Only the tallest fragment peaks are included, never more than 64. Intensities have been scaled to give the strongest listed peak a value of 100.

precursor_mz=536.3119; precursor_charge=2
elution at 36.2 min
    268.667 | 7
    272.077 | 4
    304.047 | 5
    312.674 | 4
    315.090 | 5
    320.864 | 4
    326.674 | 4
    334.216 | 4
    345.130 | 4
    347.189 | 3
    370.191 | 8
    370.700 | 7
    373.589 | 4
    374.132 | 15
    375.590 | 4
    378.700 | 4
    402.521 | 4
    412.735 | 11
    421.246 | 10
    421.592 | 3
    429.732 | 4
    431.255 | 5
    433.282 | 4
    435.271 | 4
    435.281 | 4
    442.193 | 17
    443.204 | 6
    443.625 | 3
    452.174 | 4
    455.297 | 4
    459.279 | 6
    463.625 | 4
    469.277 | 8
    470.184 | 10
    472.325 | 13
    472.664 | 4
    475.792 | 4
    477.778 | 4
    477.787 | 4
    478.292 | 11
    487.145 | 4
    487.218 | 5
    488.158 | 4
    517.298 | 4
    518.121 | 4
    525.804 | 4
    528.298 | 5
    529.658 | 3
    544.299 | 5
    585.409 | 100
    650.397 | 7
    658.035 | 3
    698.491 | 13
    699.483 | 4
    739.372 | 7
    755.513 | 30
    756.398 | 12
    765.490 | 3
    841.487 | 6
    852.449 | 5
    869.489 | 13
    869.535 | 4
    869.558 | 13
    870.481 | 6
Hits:
1. SDNGIIRLLA [99%]
Calculated monoisotopic mass: 1070.6084 Da; Precursor error: +0.8 ppm; Matched intensity: 52%; Bond coverage: 7 of 9; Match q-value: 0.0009; Protein: WD repeat-containing protein 81 (Wdr81, Q5ND34); Residues: 1925-1934; Organism: Mus musculus
Identified fragments: y5 585.41, y7 755.51, b4 374.13, y8 869.56, b8 869.49, y4 472.33, y6 698.49, b7 756.40, b5-NH3 470.18, b7-NH3²⁺ 370.19, b7-NH3 739.37, a8 841.49, b8-NH3 852.45, b5 487.22, y8²⁺ 435.28, y4-NH3 455.30, b7²⁺ 378.70

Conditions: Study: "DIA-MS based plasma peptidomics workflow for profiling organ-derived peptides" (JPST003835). Sample species: Mus musculus. Sample conditions: material: kidney; extract: endogenous peptide extract. Data were acquired on peptides that had not been treated with a protease. Instrument = timsTOF HT.